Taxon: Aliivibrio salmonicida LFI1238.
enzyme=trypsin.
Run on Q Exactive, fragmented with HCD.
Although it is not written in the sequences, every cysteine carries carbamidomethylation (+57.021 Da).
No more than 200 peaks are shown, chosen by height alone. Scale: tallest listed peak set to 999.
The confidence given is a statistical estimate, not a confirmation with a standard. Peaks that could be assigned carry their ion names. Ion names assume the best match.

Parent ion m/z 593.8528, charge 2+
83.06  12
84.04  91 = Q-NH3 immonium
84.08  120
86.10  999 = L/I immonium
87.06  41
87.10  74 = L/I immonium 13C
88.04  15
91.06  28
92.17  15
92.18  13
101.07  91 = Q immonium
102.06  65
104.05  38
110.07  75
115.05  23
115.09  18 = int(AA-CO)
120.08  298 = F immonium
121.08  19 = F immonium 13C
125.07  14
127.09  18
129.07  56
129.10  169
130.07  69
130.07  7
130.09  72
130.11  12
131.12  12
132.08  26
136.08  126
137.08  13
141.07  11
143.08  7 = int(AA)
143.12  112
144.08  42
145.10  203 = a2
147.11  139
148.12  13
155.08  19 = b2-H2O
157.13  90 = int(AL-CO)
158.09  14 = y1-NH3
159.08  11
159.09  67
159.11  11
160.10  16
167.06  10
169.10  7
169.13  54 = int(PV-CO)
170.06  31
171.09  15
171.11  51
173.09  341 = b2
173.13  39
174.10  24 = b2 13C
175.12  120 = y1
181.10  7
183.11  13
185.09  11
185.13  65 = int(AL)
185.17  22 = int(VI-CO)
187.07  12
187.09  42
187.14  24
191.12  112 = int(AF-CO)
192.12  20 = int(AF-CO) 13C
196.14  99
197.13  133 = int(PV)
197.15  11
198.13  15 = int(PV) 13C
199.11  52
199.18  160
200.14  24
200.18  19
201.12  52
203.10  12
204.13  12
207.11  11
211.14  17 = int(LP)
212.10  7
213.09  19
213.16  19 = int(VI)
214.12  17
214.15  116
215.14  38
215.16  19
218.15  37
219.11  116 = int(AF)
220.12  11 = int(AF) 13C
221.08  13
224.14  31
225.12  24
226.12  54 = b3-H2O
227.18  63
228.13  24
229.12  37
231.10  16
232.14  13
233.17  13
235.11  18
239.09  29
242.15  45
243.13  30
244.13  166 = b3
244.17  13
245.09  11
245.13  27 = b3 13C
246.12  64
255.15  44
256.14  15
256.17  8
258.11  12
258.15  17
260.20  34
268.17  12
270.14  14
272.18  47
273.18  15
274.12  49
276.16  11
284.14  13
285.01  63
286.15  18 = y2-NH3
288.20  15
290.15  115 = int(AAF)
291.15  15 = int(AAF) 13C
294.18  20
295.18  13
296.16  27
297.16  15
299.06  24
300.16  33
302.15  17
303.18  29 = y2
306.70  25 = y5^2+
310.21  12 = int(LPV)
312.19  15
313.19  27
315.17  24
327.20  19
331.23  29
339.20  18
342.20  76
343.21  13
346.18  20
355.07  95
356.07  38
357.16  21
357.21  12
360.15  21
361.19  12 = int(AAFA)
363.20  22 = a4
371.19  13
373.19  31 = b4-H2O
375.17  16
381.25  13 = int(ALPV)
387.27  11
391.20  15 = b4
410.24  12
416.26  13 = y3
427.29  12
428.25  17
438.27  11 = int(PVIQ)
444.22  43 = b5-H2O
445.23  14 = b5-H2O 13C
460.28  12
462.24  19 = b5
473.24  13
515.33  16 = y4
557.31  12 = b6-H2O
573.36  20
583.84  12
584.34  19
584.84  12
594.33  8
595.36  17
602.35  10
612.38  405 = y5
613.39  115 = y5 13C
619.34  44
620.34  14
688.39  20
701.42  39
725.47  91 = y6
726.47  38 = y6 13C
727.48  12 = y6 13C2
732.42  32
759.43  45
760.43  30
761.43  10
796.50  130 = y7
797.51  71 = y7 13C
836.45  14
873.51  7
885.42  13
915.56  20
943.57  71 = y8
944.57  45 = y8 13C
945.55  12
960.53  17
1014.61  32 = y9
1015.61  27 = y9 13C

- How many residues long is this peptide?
  Number of residues: 11.

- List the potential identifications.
  TAAFALPVIQR
P(correct): 0.99
Probable co-eluting peptide: QIALADLELAK, 2+, precursor 592.85. Ions: 147.11 y1, 218.15 y2, 242.15 b2, 313.19 b3, 331.23 y3, 460.28 y4, 688.39 y6, 759.43 y7